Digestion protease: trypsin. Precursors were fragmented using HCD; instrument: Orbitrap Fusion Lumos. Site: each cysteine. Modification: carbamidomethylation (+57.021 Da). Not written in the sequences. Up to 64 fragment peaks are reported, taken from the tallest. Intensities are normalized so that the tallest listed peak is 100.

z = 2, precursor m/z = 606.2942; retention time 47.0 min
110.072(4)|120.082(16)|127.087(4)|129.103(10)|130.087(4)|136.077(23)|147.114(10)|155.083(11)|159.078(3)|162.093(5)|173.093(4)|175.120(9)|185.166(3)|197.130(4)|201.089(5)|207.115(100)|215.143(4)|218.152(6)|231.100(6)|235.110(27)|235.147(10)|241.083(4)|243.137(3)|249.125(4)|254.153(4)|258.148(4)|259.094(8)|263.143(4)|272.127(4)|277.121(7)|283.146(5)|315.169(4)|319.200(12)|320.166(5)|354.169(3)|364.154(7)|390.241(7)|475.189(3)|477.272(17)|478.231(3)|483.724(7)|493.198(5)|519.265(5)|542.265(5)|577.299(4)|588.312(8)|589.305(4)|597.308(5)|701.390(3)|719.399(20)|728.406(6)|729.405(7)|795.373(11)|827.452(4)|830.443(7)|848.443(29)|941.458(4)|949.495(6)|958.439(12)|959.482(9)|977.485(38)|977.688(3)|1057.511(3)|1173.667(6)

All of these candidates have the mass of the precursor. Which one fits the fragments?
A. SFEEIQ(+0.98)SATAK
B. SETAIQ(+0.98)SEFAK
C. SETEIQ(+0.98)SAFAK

Best fit: A
Looking at matched b and y ions, we get 11 for A, 2 for B and 2 for C.

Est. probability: 0.90
Peaks accounted for:
mz,ion
207.115,a2
977.485,y9
848.443,y8
235.110,b2
719.399,y7
477.272,y5
120.082,imm F
319.200,y3
155.083,int AT-H2O
129.103,y1-H2O
147.114,y1
959.482,y9-H2O
259.094,int EE
364.154,b3
277.121,int FE
390.241,y4
218.152,y2
231.100,int EE-CO
493.198,b4
173.093,int AT
249.125,int FE-CO
130.087,y1-NH3
241.083,int EE-H2O
701.390,y7-H2O
159.078,int SA
243.137,int EI
475.189,b4-H2O